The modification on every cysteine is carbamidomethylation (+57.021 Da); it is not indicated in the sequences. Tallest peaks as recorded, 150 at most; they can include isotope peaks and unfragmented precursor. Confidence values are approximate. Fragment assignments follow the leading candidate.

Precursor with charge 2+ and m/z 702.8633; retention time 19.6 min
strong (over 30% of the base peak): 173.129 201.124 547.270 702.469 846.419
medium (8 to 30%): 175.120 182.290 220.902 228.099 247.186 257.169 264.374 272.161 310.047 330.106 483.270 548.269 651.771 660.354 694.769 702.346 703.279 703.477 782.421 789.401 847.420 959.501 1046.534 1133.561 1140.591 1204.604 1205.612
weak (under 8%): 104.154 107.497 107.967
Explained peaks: 175.120 (y1); 547.270 (y4); 660.354 (y5); 789.401 (y6); 846.419 (y7); 959.501 (y8); 1046.534 (y9); 1133.561 (y10); 1204.604 (y11); 201.124 (b2); 272.161 (b3); 483.270 (y4-CH4SO); 782.421 (y7-CH4SO); 173.129 (a2); 548.269 (y4 M+1); 847.420 (y7 M+1); 1205.612 (y11 M+1)
What it could be:
1. TVASSLGQ[Deamidated]IPM[Oxidation]QR | very likely
2. TVASSLGQ[Deamidated]IP[Oxidation]MQR | long shot
The site of the modification is ambiguous.
Monoisotopic mass: 1403.7079 Da
Cleavages seen: 9 of 12
Observed mass: 1403.712 Da
Order not shown by the fragments: T1-V2, P10-Q12

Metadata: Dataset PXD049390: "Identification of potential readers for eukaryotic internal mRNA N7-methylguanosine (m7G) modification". The sample under study is from Homo sapiens. Sample conditions: strain: HepG2; material: cell lysate; extract: biotinylated RNA probe streptavidin pull-down; fraction: gel band 07. Protease for the digest: trypsin. The mass spectrometer was Orbitrap Fusion Lumos.